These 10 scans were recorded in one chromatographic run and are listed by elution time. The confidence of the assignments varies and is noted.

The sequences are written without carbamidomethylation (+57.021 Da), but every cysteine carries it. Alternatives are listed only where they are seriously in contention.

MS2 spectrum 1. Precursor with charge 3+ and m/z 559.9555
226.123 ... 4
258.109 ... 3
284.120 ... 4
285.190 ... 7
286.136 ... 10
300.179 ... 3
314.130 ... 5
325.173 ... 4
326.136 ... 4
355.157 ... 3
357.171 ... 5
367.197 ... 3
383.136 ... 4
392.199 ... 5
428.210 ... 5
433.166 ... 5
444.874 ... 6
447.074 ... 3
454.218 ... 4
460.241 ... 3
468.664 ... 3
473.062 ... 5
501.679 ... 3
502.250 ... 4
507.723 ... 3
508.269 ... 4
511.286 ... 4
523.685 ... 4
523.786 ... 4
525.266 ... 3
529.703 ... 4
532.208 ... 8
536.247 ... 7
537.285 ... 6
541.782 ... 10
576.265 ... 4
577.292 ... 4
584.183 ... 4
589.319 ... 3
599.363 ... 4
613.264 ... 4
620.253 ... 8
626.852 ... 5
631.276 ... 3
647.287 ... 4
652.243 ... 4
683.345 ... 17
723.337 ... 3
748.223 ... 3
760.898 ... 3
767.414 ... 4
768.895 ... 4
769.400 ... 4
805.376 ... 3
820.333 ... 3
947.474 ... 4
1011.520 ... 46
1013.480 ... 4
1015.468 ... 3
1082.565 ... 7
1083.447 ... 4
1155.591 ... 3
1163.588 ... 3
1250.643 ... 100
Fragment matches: 1250.64 = y12; 1011.52 = y9; 683.35 = y13++; 541.78 = y10++; 1082.57 = y10; 428.21 = b5; 767.41 = y7-H2O; 577.29 = y11++; 599.36 = y5; 300.18 = y5++; 525.27 = b6; 258.11 = int. DAA
Sequences that fit: {"AAGLDPAAPEDAAQKPR": "90%"}

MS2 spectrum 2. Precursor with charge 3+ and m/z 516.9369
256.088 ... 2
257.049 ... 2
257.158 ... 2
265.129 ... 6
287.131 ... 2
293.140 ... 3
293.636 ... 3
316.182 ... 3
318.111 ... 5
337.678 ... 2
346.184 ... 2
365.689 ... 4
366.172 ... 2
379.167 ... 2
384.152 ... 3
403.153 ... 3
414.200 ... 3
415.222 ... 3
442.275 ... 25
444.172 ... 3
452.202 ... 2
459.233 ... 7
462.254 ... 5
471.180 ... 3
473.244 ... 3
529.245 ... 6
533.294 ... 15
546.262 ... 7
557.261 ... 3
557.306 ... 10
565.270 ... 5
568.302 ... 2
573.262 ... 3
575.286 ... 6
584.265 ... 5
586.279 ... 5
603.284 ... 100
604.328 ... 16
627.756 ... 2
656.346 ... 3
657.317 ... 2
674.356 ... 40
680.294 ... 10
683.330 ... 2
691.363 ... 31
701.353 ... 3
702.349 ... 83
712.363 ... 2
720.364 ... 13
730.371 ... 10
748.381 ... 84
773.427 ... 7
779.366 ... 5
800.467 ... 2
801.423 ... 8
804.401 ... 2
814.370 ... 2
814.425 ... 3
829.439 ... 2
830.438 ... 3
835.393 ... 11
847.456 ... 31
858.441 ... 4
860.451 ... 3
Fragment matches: 603.28 = b7; 748.38 = y8; 702.35 = b8; 674.36 = a8; 847.46 = y9; 691.36 = y7; 604.33 = y6; 533.29 = y5; 730.37 = y8-H2O; 801.42 = b9; 546.26 = b6; 773.43 = a9; 459.23 = b5; 529.25 = b6-NH3; 575.29 = a7; 462.25 = y4; 365.69 = y8-H2O++; 858.44 = b10; 473.24 = b11++; 830.44 = y9-NH3; 293.14 = b7-H2O++; 293.64 = b7-NH3++; 415.22 = y9-H2O++; 829.44 = y9-H2O; 346.18 = y7++
Sequences that fit: {"RSGSASGVVGSAADSLK": "99%"}

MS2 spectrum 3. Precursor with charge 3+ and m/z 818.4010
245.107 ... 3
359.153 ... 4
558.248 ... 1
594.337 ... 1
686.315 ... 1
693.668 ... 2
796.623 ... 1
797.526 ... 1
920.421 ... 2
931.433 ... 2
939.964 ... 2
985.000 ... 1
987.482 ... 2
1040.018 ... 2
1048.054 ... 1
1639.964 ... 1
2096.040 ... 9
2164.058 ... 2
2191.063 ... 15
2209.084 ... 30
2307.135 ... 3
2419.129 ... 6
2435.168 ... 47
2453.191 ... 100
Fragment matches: 2453.19 = precursor; 2209.08 = b19; 2191.06 = b19-H2O; 359.15 = y3; 2307.14 = y20-H2O; 920.42 = y8; 987.48 = y17++; 939.96 = b16-NH3++; 558.25 = y5; 686.32 = y6
Sequences that fit: {"QLTHLLIYNNGEHPHQAQNPE": "90%"}

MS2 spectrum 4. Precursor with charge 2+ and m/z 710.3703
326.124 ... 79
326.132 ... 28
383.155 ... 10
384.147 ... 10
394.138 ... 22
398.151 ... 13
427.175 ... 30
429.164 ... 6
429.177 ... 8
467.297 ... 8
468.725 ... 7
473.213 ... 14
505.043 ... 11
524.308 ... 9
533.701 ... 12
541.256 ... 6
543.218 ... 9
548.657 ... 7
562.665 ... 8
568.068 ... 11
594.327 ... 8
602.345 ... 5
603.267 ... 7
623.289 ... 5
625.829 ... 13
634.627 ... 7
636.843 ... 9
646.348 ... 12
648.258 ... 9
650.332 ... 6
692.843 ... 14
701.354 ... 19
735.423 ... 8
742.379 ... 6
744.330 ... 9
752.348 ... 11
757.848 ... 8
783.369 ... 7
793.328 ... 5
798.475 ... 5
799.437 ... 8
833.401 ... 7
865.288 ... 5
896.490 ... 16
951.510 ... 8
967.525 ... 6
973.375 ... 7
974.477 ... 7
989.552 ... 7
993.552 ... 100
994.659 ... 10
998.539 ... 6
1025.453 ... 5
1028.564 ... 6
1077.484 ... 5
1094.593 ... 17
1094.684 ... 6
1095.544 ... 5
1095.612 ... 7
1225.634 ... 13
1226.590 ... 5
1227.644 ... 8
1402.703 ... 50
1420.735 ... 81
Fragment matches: 993.55 = y9; 427.18 = b4; 326.13 = b3; 701.35 = precursor-H2O++; 1094.59 = y10; 896.49 = y8; 1225.63 = y11; 752.35 = b7-H2O; 623.29 = b6
Sequences that fit: {"GHMTPVFFGSALR": "65%"}

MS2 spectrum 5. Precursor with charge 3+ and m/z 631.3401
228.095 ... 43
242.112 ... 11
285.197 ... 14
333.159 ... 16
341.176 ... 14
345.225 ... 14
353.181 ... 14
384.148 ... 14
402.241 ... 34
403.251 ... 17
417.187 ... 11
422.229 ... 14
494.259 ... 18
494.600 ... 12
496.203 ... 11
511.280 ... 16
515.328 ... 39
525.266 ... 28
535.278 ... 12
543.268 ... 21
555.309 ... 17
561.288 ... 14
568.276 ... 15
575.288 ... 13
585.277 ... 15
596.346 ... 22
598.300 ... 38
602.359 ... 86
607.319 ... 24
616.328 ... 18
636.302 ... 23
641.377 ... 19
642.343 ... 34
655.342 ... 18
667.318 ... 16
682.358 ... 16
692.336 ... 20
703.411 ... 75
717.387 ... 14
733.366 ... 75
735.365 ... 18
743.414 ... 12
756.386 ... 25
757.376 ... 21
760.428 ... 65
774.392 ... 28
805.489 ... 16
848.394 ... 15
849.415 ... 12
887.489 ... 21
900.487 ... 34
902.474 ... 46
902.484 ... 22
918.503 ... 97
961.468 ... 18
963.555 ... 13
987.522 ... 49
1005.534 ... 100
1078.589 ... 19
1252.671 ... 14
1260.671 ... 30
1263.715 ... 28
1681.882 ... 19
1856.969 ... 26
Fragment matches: 1005.53 = y11; 918.50 = y10; 602.36 = y6; 703.41 = y7; 760.43 = y8; 987.52 = y11-H2O; 228.10 = b3-H2O; 515.33 = y5; 900.49 = y10-H2O; 642.34 = b7-H2O; 402.24 = y4; 774.39 = b8; 756.39 = b8-H2O; 543.27 = b6-H2O; 887.49 = b9; 757.38 = b8-NH3; 494.26 = y11-H2O++; 341.18 = b4-H2O; 561.29 = b6; 345.23 = y3; 743.41 = y8-NH3
Sequences that fit: {"SSALTTVNLSGTGTSLGIGR": "99%"}

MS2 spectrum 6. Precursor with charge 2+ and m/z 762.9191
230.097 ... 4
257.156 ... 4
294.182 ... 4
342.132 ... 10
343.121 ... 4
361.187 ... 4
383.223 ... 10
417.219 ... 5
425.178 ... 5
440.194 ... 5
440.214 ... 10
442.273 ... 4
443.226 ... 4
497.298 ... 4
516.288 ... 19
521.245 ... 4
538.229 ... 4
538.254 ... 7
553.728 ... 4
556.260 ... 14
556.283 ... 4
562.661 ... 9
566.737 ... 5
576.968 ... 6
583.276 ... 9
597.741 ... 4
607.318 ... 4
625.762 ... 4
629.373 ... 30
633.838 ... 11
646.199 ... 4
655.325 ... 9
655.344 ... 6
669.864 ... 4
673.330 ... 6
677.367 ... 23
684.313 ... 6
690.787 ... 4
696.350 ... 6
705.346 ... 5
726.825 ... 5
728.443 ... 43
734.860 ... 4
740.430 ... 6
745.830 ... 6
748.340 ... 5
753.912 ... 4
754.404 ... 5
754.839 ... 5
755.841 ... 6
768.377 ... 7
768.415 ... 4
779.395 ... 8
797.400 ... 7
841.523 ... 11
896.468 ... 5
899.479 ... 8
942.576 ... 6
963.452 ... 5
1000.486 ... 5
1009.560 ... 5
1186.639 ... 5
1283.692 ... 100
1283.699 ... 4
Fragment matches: 1283.69 = y12; 728.44 = y7; 629.37 = y6; 516.29 = y5; 556.26 = int. PDQ[Deamidated]TL; 633.84 = y12-NH3++; 841.52 = y8; 655.33 = int. PDQ[Deamidated]TLV; 583.28 = b6; 779.40 = b8-H2O; 797.40 = b8; 942.58 = y9; 684.31 = b7; 1186.64 = y11; 417.22 = y4; 754.40 = precursor-NH3++; 1009.56 = b10; 896.47 = b9; 753.91 = precursor-H2O++
Sequences that fit: {"GLAPDQ[Deamidated]TLVLVNGAR": "98%"}

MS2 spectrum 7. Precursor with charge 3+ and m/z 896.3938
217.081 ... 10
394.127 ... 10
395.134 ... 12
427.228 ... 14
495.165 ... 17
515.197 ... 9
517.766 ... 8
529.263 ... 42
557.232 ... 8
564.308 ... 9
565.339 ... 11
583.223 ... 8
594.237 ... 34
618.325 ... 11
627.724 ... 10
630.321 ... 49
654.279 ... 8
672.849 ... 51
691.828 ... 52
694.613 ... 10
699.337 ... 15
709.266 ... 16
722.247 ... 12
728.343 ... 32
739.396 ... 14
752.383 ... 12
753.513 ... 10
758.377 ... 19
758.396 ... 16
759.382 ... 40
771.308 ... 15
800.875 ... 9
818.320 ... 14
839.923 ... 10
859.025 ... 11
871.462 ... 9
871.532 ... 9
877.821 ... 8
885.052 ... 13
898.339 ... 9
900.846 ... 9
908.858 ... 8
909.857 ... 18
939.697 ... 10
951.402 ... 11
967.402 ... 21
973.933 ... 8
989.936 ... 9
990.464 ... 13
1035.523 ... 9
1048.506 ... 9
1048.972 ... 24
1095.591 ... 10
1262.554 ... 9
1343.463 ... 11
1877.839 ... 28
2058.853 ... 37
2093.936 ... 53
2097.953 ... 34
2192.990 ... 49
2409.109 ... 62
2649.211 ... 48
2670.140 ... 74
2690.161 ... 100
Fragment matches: none made
Sequences that fit: unassigned

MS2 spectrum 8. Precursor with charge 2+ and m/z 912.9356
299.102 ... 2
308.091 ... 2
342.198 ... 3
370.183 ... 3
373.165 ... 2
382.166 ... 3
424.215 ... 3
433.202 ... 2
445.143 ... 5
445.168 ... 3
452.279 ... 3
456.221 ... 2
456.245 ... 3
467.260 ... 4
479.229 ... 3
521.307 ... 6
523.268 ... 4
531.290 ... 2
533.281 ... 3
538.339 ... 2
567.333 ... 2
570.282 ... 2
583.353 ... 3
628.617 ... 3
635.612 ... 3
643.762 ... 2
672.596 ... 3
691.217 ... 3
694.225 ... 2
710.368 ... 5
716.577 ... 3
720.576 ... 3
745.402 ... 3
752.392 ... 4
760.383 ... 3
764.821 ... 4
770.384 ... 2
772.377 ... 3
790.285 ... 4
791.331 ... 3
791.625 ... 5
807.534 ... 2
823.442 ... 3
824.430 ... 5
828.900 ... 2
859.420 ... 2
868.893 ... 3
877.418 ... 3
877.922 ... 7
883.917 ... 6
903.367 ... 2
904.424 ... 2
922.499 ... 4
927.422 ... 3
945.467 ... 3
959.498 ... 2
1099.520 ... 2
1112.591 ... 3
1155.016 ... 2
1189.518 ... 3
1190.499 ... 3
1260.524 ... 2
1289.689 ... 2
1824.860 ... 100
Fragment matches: 1824.86 = precursor; 445.14 = y3; 790.29 = y6; 922.50 = b10; 467.26 = b5; 752.39 = b8; 823.44 = b9; 691.22 = y5; 868.89 = y16-NH3++; 877.42 = y16++; 904.42 = precursor-NH3++; 828.90 = y15++; 308.09 = y2; 903.37 = y7
Sequences that fit: {"APLGQVADAVIVDMHCE": "90%"}

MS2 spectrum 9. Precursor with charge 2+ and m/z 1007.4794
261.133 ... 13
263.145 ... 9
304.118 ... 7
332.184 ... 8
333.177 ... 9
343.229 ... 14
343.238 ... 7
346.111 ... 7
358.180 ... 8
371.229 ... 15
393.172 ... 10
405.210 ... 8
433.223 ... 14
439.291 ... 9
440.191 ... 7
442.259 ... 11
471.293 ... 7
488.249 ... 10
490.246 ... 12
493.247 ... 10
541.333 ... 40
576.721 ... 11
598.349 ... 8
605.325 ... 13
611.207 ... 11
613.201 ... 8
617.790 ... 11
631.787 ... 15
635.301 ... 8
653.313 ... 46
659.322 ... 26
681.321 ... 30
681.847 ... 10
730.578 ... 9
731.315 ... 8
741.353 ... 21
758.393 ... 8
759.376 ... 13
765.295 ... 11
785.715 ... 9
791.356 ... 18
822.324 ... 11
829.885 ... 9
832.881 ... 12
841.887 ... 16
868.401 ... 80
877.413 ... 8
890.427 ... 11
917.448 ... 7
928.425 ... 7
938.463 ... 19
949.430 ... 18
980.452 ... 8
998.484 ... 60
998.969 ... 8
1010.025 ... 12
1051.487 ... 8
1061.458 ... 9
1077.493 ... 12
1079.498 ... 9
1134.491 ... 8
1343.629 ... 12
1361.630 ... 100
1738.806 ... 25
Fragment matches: 1361.63 = b14; 998.48 = precursor-H2O++; 653.31 = y6; 541.33 = b6; 1738.81 = y17-H2O; 371.23 = b4; 433.22 = y4; 490.25 = y5; 1077.49 = b11; 1343.63 = b14-H2O; 1051.49 = y10-NH3; 598.35 = b7; 758.39 = b8; 332.18 = y3; 635.30 = y6-H2O; 1134.49 = b12; 998.97 = precursor-NH3++; 928.43 = b10-H2O
Sequences that fit: {"VSAIGLGCMGMGQVYGTALE": "99%"}

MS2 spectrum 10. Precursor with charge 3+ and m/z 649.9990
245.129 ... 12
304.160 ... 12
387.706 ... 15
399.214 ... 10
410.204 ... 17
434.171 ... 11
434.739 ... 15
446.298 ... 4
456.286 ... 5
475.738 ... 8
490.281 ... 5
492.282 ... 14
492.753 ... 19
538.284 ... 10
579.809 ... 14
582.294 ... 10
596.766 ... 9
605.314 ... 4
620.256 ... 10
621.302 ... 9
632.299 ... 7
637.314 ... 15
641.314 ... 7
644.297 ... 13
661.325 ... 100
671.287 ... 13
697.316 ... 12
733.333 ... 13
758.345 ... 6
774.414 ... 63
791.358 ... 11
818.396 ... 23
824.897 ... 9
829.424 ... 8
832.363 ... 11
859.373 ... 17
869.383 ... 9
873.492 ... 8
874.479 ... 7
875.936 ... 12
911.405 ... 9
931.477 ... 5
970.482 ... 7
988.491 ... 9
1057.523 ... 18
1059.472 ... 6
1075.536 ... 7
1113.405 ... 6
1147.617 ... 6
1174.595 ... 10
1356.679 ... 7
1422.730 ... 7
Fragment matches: 661.33 = y6; 774.41 = y7; 818.40 = b7; 1057.52 = b10-H2O; 387.71 = y7++; 637.31 = b6-H2O; 644.30 = y6-NH3; 245.13 = y2-NH3; 1174.60 = b11; 824.90 = y15++; 988.49 = b9; 873.49 = y8; 1422.73 = y13; 970.48 = b9-H2O; 1075.54 = b10; 931.48 = b8
Sequences that fit: {"VVTPEEYLGSVIGDLNSR": "90%"}

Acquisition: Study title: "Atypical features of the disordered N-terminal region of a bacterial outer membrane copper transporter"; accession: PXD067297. The sample derives from Caulobacter vibrioides NA1000. Experimental condition: strain: NA1000; medium: PYE. The protease here was trypsin. The instrument used was timsTOF Pro.